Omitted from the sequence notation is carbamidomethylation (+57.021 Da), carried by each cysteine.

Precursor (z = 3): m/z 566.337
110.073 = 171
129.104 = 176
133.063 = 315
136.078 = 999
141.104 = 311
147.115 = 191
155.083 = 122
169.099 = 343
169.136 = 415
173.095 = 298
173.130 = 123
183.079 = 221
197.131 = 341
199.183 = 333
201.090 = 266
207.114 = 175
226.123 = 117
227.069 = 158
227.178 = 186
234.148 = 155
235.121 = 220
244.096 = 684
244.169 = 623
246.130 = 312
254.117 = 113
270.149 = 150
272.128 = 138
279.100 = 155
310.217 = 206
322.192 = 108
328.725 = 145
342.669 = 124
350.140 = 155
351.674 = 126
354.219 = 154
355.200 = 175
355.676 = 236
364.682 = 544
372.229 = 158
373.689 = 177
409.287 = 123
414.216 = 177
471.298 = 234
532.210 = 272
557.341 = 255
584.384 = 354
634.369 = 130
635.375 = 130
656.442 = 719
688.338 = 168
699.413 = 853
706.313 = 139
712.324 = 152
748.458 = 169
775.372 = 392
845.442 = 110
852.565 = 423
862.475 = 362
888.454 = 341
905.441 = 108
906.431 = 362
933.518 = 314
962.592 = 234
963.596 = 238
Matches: {"PHTAHTTVPVPVIVTK": "60%", "another sequence or form": "40%"}
Measured neutral mass: 1695.989 Da
Annotated peaks:
H immonium	110.073
y1-H2O	129.104
y1	147.115
b2	235.121
y6++	328.725
b7-H2O++	364.682
b7++	373.689
b8-H2O++	414.216
y6	656.442
b8	845.442
y8	852.565

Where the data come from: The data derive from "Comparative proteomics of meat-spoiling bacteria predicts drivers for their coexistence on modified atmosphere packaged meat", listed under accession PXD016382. Recorded for this sample: material: bacterial cells; medium: meat simulation medium; time: exponential growth phase. Proteins were subjected to digestion with trypsin. Fragment spectra were generated by HCD and measured on Q Exactive HF-X.